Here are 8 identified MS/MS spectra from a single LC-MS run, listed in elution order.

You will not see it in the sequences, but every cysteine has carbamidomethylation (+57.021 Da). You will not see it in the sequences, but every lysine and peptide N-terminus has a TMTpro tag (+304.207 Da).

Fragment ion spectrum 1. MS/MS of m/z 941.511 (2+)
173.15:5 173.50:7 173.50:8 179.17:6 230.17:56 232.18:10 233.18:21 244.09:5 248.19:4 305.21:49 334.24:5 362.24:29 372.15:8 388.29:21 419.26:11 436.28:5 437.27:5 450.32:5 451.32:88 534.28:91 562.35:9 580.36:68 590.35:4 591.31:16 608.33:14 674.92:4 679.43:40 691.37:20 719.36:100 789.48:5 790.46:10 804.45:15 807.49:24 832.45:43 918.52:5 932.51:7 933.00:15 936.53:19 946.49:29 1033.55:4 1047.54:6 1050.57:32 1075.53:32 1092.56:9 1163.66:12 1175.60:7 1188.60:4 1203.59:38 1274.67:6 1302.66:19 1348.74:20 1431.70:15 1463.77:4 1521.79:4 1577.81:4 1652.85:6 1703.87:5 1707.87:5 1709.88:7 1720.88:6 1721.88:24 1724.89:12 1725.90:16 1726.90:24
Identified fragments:
* 719.36 = b_5
* 534.28 = b_3
* 451.32 = y_1
* 580.36 = y_2
* 305.21 = intact tag
* 832.45 = b_6
* 679.43 = y_3
* 1203.59 = b_9
* 1075.53 = b_8
* 1050.57 = y_6
* 946.49 = b_7
* 362.24 = b_1
* 807.49 = y_4
* 691.37 = a_5
* 1348.74 = y_9
* 1302.66 = b_10
* 936.53 = y_5
* 591.31 = b_4
* 1431.70 = b_11
* 933.00 = p-NH3++
* 804.45 = a_6
* 1163.66 = y_7
* 419.26 = b_2
* 790.46 = y_4-NH3
* 562.35 = y_2-H2O
* 372.15 = internal-NEQ
* 1175.60 = a_9
* 932.51 = p-H2O++
* 1047.54 = a_8
* 1274.67 = a_10
* 918.52 = y_5-H2O
* 244.09 = internal-NE
* 789.48 = y_4-H2O
* 334.24 = a_1
* 1033.55 = y_6-NH3
* 1463.77 = y_10
First choice: GGDGQINEQVEK (99%)

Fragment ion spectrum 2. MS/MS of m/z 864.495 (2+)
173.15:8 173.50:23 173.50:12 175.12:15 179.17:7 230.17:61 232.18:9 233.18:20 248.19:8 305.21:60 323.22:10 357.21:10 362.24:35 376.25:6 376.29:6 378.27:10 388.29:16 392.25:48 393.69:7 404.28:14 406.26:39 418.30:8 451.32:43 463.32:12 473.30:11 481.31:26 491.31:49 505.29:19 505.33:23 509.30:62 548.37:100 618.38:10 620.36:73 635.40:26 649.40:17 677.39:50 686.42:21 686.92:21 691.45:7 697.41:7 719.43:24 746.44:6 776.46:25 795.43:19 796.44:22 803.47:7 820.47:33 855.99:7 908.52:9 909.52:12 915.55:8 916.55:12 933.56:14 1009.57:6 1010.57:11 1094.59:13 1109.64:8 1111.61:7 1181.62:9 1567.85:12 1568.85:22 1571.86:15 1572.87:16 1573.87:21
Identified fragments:
* 548.37 = y_2
* 620.36 = b_3
* 305.21 = intact tag
* 451.32 = y_1
* 406.26 = b_1
* 820.47 = b_5
* 635.40 = y_3
* 719.43 = b_4
* 505.33 = b_2
* 795.43 = y_4
* 933.56 = b_6
* 618.38 = y_3-NH3
* 378.27 = a_1
* 908.52 = y_5
* 915.55 = b_6-H2O
* 855.99 = p-NH3++
* 1009.57 = y_6
First choice: TVDVTICSPK (99%)

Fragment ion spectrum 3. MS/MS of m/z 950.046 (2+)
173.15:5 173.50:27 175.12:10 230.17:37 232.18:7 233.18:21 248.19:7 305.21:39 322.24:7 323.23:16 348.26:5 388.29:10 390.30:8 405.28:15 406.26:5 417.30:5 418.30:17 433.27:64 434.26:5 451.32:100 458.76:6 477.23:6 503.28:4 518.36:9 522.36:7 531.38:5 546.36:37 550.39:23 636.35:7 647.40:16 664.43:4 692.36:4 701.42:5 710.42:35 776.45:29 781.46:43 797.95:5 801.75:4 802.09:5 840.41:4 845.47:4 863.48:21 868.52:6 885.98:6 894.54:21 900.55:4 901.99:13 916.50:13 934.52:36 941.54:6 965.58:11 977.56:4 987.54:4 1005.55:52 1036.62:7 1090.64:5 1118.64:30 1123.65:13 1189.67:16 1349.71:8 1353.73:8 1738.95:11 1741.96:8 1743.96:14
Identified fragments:
* 451.32 = y_1
* 433.27 = b_1
* 1005.55 = b_7
* 781.46 = y_4
* 305.21 = intact tag
* 546.36 = b_2
* 934.52 = b_6
* 710.42 = y_3
* 1118.64 = b_8
* 776.45 = b_4
* 550.39 = y_2
* 863.48 = b_5
* 894.54 = y_5
* 647.40 = b_3
* 1189.67 = b_9
* 405.28 = a_1
* 1123.65 = y_8
* 916.50 = b_6-H2O
* 965.58 = y_6
* 518.36 = a_2
* 1353.73 = y_10
* 1349.71 = b_10
* 1036.62 = y_7
* 941.54 = p-NH3++
* 1090.64 = a_8
* 845.47 = b_5-H2O
* 987.54 = b_7-H2O
* 977.56 = a_7
First choice: QLTESAAIACVK (99%)

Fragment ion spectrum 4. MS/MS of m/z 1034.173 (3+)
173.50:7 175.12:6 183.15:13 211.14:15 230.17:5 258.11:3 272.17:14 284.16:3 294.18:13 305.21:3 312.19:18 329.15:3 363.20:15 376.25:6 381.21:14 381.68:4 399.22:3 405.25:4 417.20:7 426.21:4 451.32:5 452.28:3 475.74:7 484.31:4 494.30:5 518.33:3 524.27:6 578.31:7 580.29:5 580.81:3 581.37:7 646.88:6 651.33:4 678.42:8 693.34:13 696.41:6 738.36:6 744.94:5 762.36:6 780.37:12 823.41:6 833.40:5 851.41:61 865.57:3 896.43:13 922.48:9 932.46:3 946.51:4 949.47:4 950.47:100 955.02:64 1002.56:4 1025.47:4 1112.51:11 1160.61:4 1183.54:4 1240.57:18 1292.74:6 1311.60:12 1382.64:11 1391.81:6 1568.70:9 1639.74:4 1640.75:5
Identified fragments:
* 950.47 = b_7
* 851.41 = b_6
* 1240.57 = y_13
* 312.19 = internal-PLT
* 211.14 = internal-PL
* 272.17 = y_2
* 183.15 = internal-PL-CO
* 294.18 = internal-PLT-H2O
* 896.43 = y_9
* 693.34 = b_4
* 1311.60 = y_14
* 780.37 = b_5
* 1112.51 = y_11
* 1382.64 = y_15
* 1568.70 = y_17
* 922.48 = a_7
* 578.31 = b_3
* 823.41 = a_6
* 738.36 = y_7
* 376.25 = b_1
* 175.12 = y_1
* 762.36 = b_5-H2O
* 1640.75 = y_18 iso1
* 580.29 = y_5
* 833.40 = b_6-H2O
* 1025.47 = y_10
* 1183.54 = y_12
* 651.33 = y_6
* 1639.74 = y_18
* 1160.61 = b_9
* 305.21 = intact tag
* 399.22 = internal-PLTS
* 932.46 = b_7-H2O
* 258.11 = internal-AGE
* 329.15 = internal-AGEA
First choice: ASDDSAVPLTSLAGEAAGASEGTSAGNHPR (99%)

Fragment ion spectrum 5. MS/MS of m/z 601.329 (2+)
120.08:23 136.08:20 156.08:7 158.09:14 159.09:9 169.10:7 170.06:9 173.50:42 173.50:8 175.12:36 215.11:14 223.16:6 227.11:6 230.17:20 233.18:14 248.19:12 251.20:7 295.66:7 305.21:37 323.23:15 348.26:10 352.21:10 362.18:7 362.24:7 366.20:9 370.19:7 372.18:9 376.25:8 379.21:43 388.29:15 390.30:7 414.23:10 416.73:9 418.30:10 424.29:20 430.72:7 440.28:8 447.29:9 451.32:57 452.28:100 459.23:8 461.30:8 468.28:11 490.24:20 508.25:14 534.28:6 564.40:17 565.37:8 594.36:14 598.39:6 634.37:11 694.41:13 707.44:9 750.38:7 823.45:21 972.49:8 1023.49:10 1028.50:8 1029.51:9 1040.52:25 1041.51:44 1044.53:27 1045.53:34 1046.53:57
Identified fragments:
* 452.28 = b_1
* 379.21 = y_3
* 305.21 = intact tag
* 175.12 = y_1
* 120.08 = imm. F
* 823.45 = b_4
* 424.29 = a_1
* 490.24 = y_4-H2O
* 158.09 = y_1-NH3
* 508.25 = y_4
* 215.11 = y_2-NH3
* 694.41 = b_3
* 372.18 = internal-LEE
* 565.37 = b_2
* 362.18 = y_3-NH3
* 750.38 = y_6
First choice: FLEEFGR (95%)

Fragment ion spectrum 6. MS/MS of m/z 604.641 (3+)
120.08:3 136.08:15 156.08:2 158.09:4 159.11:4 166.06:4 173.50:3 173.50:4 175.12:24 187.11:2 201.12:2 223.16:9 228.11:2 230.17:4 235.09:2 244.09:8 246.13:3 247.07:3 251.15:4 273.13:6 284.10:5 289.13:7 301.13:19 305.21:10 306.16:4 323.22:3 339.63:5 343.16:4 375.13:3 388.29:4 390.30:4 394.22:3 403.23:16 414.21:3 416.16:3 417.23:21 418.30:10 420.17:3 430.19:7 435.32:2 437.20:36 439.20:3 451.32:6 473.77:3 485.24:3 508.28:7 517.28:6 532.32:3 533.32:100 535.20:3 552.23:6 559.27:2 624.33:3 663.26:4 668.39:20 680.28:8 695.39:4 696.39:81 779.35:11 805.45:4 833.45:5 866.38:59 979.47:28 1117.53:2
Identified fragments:
* 533.32 = b_2
* 696.39 = b_3
* 866.38 = y_7
* 437.20 = y_3
* 979.47 = y_8
* 175.12 = y_1
* 417.23 = b_4++
* 668.39 = a_3
* 301.13 = internal-YH
* 136.08 = imm. Y
* 779.35 = y_6
* 418.30 = b_1
* 305.21 = intact tag
* 223.16 = internal-HI-CO
* 244.09 = internal-QD
* 680.28 = y_5
* 508.28 = b_6-H2O++
* 430.19 = internal-SVQD
* 289.13 = y_2-NH3
* 517.28 = b_6++
* 273.13 = internal-YH-CO
* 552.23 = y_4
* 833.45 = b_4
* 251.15 = internal-HI
* 390.30 = a_1
* 805.45 = a_4
* 306.16 = y_2
* 158.09 = y_1-NH3
* 663.26 = y_5-NH3
* 159.11 = internal-SV-CO
* 343.16 = internal-VQD
* 535.20 = y_4-NH3
* 414.21 = internal-YHI
* 420.17 = y_3-NH3
* 375.13 = internal-QDM
* 247.07 = internal-DM
* 416.16 = internal-DYH
* 473.77 = b_5++
* 201.12 = internal-IS
* 187.11 = internal-SV
First choice: LDYHISVQDMMR (99%)

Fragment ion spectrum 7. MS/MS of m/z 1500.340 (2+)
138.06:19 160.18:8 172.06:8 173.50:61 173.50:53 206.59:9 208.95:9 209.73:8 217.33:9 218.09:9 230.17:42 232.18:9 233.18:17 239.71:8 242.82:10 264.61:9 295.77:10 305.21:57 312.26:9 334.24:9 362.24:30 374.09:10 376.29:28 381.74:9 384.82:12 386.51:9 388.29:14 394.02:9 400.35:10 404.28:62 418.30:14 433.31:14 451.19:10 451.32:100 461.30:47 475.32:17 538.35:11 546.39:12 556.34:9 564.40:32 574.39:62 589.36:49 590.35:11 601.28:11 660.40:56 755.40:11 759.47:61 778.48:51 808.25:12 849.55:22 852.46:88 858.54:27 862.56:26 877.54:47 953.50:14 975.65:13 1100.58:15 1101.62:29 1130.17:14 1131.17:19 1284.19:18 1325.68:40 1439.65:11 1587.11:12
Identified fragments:
* 451.32 = y_1
* 404.28 = b_1
* 759.47 = b_5
* 305.21 = intact tag
* 660.40 = b_4
* 589.36 = b_3
* 564.40 = y_2
* 376.29 = a_1
* 858.54 = b_6
* 862.56 = y_5
* 475.32 = b_2
* 433.31 = y_1-H2O
* 975.65 = y_6
* 546.39 = y_2-H2O
First choice: VANAVVQNAEQGPNAEQLGQLLK (90%)

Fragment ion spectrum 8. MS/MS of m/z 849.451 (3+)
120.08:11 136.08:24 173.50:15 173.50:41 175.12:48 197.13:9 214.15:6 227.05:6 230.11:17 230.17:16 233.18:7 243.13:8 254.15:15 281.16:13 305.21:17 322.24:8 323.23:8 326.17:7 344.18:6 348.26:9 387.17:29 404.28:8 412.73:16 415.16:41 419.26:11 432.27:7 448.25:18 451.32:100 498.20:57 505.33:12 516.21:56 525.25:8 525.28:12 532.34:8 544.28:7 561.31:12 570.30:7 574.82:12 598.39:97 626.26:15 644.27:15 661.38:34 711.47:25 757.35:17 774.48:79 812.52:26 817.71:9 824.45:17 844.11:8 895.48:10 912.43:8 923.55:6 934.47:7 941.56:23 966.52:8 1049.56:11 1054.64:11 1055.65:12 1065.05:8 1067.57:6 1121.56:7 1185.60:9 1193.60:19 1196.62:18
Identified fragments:
* 175.12 = y_1
* 661.38 = b_3
* 136.08 = imm. Y
* 824.45 = b_4
* 305.21 = intact tag
* 281.16 = y_4++
* 561.31 = y_4
* 1049.56 = b_7-H2O
* 419.26 = b_1
* 895.48 = b_5
* 966.52 = b_6
* 532.34 = b_2
* 544.28 = y_4-NH3
* 432.27 = y_3
* 1121.56 = y_9-NH3
* 934.47 = y_7-H2O
* 1067.57 = b_7
First choice: NLEYAATVLESVYIDETRR (99%)

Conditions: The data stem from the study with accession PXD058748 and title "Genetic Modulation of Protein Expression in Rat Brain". The sample originates from Rattus norvegicus. Recorded for this sample: material: whole brain. The proteins underwent trypsin digestion. Spectra were recorded on Orbitrap Fusion using HCD fragmentation.